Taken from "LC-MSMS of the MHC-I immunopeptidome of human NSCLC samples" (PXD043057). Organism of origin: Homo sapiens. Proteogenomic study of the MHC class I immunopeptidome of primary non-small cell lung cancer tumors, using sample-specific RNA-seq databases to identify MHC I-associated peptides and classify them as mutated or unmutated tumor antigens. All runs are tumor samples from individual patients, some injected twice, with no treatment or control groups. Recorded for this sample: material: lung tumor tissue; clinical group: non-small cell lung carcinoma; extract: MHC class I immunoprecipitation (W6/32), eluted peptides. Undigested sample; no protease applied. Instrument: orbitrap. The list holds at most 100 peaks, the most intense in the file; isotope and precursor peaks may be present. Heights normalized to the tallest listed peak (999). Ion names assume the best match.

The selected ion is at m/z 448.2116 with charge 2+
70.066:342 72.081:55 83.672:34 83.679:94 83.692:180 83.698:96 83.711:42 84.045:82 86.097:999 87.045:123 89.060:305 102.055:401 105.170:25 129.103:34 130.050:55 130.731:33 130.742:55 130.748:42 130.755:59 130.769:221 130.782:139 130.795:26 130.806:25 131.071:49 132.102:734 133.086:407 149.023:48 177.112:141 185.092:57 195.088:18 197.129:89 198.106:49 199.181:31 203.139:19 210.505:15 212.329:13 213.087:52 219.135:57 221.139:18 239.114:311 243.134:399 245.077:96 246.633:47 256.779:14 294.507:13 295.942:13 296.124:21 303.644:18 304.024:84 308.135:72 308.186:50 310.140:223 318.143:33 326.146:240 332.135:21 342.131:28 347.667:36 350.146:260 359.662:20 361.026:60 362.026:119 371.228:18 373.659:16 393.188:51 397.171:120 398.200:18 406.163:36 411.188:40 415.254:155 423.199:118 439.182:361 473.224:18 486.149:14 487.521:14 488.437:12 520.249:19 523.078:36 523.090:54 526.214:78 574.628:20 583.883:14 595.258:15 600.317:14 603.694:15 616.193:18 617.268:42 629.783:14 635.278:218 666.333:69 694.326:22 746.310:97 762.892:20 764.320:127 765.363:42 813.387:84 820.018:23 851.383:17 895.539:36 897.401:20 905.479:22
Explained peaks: 132.102 y1 +L, 473.224 y4 +PDE, 239.114 b2 +TH, 326.146 b3 +S, 423.199 b4 +P, 520.249 b5 +P, 635.278 b6 +D, 318.143 b6^2+, 764.320 b7 +E, 243.134 y2-18, 308.135 b3-18, 617.268 b6-18, 746.310 b7-18, 373.659 b7-18^2+, 310.140 PPD internal, 342.131 PDE internal, 397.171 SPPD internal, 439.182 PPDE internal, 70.066 imm(P), 84.045 imm(E-18), 86.097 imm(L/I), 102.055 imm(E)
Interpretation: THSPPDEL, probability 0.99
Modified residues: none; Theoretical neutral mass: 894.4083 Da; Backbone bonds with an ion: 6 of 7; From protein: Protein canopy homolog 3 (CNPY3, Q9BT09); Order not fixed by the main ion series: T1-H2